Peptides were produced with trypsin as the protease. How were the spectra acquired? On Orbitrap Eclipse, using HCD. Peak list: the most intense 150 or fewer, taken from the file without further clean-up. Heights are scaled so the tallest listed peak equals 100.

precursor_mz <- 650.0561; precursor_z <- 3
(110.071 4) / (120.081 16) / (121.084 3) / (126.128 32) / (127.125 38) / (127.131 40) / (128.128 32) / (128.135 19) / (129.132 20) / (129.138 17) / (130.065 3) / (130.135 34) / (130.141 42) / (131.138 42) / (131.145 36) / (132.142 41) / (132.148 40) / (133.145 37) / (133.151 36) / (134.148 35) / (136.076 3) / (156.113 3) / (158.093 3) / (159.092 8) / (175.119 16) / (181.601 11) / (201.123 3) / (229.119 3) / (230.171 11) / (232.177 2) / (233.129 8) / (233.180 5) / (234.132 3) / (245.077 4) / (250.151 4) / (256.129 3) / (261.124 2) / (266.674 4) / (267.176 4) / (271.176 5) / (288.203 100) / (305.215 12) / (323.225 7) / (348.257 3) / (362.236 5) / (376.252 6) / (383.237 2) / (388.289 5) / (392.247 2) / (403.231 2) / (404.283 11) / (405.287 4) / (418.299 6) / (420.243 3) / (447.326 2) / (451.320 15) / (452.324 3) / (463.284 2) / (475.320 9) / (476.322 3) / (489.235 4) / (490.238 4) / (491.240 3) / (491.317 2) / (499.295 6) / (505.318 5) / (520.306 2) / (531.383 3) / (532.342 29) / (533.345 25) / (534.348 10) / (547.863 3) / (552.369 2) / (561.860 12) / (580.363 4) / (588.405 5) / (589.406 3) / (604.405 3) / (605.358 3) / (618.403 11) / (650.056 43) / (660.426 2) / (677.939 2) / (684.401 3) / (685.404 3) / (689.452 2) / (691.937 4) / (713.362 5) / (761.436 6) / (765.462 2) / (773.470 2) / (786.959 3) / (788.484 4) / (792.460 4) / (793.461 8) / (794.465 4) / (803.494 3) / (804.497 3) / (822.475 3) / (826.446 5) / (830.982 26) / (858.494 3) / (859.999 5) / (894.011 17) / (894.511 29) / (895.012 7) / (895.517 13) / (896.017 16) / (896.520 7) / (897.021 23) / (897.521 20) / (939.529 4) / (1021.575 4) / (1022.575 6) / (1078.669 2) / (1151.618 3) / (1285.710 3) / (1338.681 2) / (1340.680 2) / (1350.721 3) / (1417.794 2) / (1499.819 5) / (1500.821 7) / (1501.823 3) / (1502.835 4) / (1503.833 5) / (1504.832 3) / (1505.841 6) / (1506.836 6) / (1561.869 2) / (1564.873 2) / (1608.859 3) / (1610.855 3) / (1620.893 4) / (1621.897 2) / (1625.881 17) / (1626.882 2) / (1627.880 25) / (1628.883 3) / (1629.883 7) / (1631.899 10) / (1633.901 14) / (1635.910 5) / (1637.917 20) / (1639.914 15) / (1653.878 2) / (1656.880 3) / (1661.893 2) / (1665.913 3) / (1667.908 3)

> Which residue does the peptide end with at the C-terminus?
R, arginine.

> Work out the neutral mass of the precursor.
Computed: 1947.146 Da. Method: (m/z − 1.00728) × 3.

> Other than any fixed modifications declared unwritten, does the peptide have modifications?
Yes, report a TMTpro tag on the N-terminus and a TMTpro tag on K5.

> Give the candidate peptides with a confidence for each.
[TMTpro]-ASGGK[TMTpro]LIFYDLR, 0.99

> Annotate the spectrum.
imm(F)	120.081
imm(F) iso1	121.084
tag reporter	126.128
tag reporter	127.125
tag reporter	127.131
tag reporter	128.128
tag reporter	128.135
tag reporter	129.132
tag reporter	129.138
tag reporter	130.135
tag reporter	130.141
tag reporter	131.138
tag reporter	131.145
tag reporter	132.142
tag reporter	132.148
tag reporter	133.145
tag reporter	133.151
tag reporter	134.148
imm(Y)	136.076
y1-NH3	158.093
y1	175.119
y2-NH3	271.176
y2	288.203
intact tag	305.215
a1	348.257
b1	376.252
y3	403.231
b2	463.284
b5^2	505.318
b3	520.306
b6^2	561.860
b7^2	618.403
prec^3	650.056
b8^2	691.937
y5	713.362
b9^2	773.470
y11^2	786.959
b10-NH3^2	822.475
y6	826.446
b10^2	830.982
y7	939.529

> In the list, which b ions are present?
b1, b2, b3, b5, b6, b7, b8, b9 and b10.

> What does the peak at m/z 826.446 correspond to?
It is y6 at m/z 826.446: the last 6 residues (IFYDLR), charge 1+.